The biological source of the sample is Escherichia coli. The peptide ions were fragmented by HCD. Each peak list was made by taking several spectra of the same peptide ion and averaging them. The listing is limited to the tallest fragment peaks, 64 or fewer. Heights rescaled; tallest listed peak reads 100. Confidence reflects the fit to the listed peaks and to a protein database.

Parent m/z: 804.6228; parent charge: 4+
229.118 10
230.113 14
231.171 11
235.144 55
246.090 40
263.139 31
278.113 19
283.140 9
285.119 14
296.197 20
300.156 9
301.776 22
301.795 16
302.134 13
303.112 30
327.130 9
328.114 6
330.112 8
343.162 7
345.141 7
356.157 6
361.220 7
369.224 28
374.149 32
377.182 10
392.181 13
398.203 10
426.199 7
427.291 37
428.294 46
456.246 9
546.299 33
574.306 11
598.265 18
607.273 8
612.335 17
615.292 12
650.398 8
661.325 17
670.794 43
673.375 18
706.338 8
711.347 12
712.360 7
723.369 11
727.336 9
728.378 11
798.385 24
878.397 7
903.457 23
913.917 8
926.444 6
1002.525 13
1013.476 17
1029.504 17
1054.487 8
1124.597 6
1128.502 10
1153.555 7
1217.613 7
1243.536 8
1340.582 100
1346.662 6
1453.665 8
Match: NMGALGALSVDMTQANSTLPDDSQHDGQSVR
Probability: 99%
Modified residues: none | Formula: C129H211N41O51S2 | Theoretical neutral mass: 3214.4619 Da | Bonds covered: 18 of 30 | Protein: Outer membrane usher protein FimD (fimD, P30130) | Protein positions: 430-460 | Stretches of unproven order: N1-M2, L5-A7, S9-D11, M12-Q14, N16-T18, G27-Q28, S29-R31
Peak annotations:
- y12, 1340.582
- y12++, 670.794
- b2, 246.090
- y5, 546.299
- b4, 374.149
- b3, 303.112
- y7, 798.385
- b7-NH3, 598.265
- y9, 1013.476
- y6, 661.325
- b11, 1029.504
- internal-TQ, 230.113
- internal-SVD, 302.134
- b7, 615.292
- b8-NH3, 711.347
- b8, 728.378
- y10, 1128.502
- y13++, 727.336
- y11, 1243.536
- y13, 1453.665
- y17++, 913.917
- y16++, 878.397
- y3, 361.220
- b8-NH3 iso1, 712.360
- y8, 926.444
- internal-PDD, 328.114